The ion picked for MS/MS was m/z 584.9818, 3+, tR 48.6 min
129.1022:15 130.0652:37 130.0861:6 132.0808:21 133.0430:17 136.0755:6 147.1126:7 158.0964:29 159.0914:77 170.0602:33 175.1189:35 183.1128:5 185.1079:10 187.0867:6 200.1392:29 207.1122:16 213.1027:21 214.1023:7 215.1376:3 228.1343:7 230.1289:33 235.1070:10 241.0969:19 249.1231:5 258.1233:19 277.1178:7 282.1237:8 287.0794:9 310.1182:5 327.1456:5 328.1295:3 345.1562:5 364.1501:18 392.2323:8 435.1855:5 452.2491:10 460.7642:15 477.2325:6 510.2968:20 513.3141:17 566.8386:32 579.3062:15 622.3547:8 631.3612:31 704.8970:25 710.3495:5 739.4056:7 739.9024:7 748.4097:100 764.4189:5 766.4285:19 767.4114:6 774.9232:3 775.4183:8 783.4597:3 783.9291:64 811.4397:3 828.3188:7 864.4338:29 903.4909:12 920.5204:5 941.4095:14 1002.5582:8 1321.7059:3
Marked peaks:
175.1189: y1 +R
513.3141: y4 +PLQ
783.4597: y7 +GGR
392.2323: y7++
920.5204: y8 +H
460.7642: y8++
510.2968: y9++ +V
566.8386: y10++ +I
631.3612: y11++ +E
704.8970: y12++ +F
748.4097: y13++ +S
783.9291: y14++ +A
258.1233: b2 +WA
345.1562: b3 +S
766.4285: y7-NH3
903.4909: y8-NH3
452.2491: y8-NH3++
1002.5582: y9-NH3
622.3547: y11-H2O++
739.4056: y13-H2O++
739.9024: y13-NH3++
774.9232: y14-H2O++
775.4183: y14-NH3++
327.1456: b3-H2O
230.1289: a2
579.3062: parent-NH3+++
207.1122: internal SF-CO
235.1070: internal SF
249.1231: internal FE-CO
277.1178: internal FE
364.1501: internal SFE
435.1855: internal ASFE
477.2325: internal SFEI
159.0914: imm. W
Proposed peptide: WASFEIVHGGRPLQR (prob. 99%)
PTMs: none | Elemental formula: C80H121N25O20 | Calculated monoisotopic mass: 1751.9220 Da | Precursor mass error: +0.9 ppm | Intensity explained: 63% | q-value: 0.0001 | Species: Dreissena polymorpha

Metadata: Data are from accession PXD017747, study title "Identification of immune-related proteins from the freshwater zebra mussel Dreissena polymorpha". The specimen is from Dreissena polymorpha. Proteins were digested with trypsin. Run on Q Exactive HF.